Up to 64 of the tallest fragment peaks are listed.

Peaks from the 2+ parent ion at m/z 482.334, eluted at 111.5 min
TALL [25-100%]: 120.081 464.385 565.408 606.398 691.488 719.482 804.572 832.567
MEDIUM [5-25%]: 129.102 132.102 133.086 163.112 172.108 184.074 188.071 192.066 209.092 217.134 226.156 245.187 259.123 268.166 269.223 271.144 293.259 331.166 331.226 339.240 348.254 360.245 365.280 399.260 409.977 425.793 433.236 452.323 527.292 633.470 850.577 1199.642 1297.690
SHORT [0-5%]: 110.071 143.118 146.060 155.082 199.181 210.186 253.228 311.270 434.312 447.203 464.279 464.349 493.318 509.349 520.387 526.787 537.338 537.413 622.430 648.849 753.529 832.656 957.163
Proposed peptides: {"LPKLLPGIL": "very high"}
Mods: none
Share of listed intensity explained: 56%
Backbone bonds with an ion: 7 of 8
Order taken from the database: P6-G7
Explained peaks: 132.102 y(1), 245.187 y(2), 399.260 y(4), 753.529 y(7), 850.577 y(8), 425.793 y(8)²⁺, 339.240 b(3), 452.323 b(4), 565.408 b(5), 719.482 b(7), 360.245 b(7)²⁺, 832.567 b(8), 434.312 b(4)-H2O, 537.413 a(5), 691.488 a(7), 804.572 a(8), 155.082 internal PG, 226.156 internal PK, 268.166 internal LPG, 606.398 internal PKLLPG

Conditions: The sample material stems from Homo sapiens. Experimental condition: material: primary tumor tissue (colon); clinical group: colorectal adenocarcinoma; extract: HLA class I peptides (W6/32 immunoprecipitation). Digestion protocol: none (no protease). Acquisition instrument: Orbitrap Ascend.